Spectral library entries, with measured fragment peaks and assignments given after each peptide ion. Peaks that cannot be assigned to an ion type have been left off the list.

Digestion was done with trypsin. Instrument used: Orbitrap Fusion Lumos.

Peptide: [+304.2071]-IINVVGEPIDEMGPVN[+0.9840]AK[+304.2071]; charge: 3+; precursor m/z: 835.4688
326.17 : 36 int. PID
418.30 : 25 b1
451.32 : 50 y1
455.21 : 35 int. EPID
522.36 : 69 y2
637.38 : 100 y3
645.43 : 64 b3
736.45 : 23 y4
744.49 : 47 b4
833.50 : 37 y5
843.56 : 54 b5
890.53 : 26 y6
900.58 : 21 b6
1012.61 : 13 b7-NH3
1029.63 : 79 b7
1030.63 : 86 b7 isotope
Confidence in the match: 99%

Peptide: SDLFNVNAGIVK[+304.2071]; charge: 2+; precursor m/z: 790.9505
120.08 : 9 imm. F
186.12 : 5 int. NV-CO
203.07 : 6 b2
214.12 : 9 int. NV
229.12 : 3 int. DL
233.16 : 6 int. LF-CO
243.11 : 5 int. NAG
261.16 : 4 int. LF
262.12 : 19 int. FN
305.21 : 7 tag ion
316.15 : 42 b3
356.19 : 4 int. NAGI
361.19 : 6 int. FNV
375.20 : 10 int. LFN
399.20 : 4 int. NVNA
435.22 : 5 a4
445.21 : 4 b4-H2O
451.32 : 95 y1
463.22 : 11 b4
474.27 : 4 int. LFNV
550.39 : 100 y2
560.23 : 15 b5-NH3
577.26 : 10 b5
648.33 : 2 a6
659.30 : 8 b6-NH3
663.47 : 19 y3
676.33 : 13 b6
720.49 : 81 y4
861.41 : 4 b8
888.55 : 9 y6-NH3
905.57 : 63 y6
987.62 : 2 y7-NH3
1004.64 : 13 y7
1101.66 : 5 y8-NH3
1118.68 : 9 y8
Confidence in the match: 99%

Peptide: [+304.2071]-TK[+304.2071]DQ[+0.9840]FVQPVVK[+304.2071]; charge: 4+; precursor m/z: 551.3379
120.08 : 20 imm. F
305.21 : 7 tag ion
373.76 : 6 y4++
406.26 : 2 b1
419.79 : 7 b2++
451.32 : 47 y1
477.30 : 28 b3++
541.82 : 80 b4++
615.35 : 100 b5++
649.46 : 11 y3
664.89 : 44 b6++
728.92 : 24 b7++
746.51 : 31 y4
1229.71 : 1 b5
Confidence in the match: 99%

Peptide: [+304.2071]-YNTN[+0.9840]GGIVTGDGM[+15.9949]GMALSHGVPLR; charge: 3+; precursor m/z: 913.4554
175.12 : 11 y1
339.71 : 19 y6++
368.23 : 11 y3-NH3
377.11 : 6 int. GDGM[+15.9949]
385.26 : 93 y3
468.28 : 17 b1
475.28 : 7 y9++
484.32 : 10 y4
541.34 : 60 y5
569.31 : 9 y11++
582.32 : 22 b2
639.34 : 8 y13-CH4SO++
671.34 : 13 y13++
678.40 : 41 y6
683.37 : 25 b3
725.37 : 8 y15-CH4SO++
757.36 : 6 y15++
765.44 : 58 y7
775.89 : 6 y16-CH4SO++
798.40 : 45 b4
807.89 : 10 y16++
855.42 : 17 b5
878.52 : 36 y8
892.12 : 7 precursor-CH4SO+++
894.42 : 7 b6-H2O
949.56 : 64 y9
997.53 : 22 a7
1025.52 : 100 b7
1080.60 : 16 y10
1124.59 : 42 b8
1128.02 : 9 b20++
1137.62 : 53 y11
1207.63 : 8 b9-H2O
1220.65 : 7 y12-CH4SO
1225.65 : 12 b9
1277.68 : 26 y13-CH4SO
1284.65 : 6 y12
1397.69 : 10 b11
1449.72 : 21 y15-CH4SO
1513.74 : 11 y15
1550.78 : 33 y16-CH4SO
1614.77 : 15 y16
Confidence in the match: 99%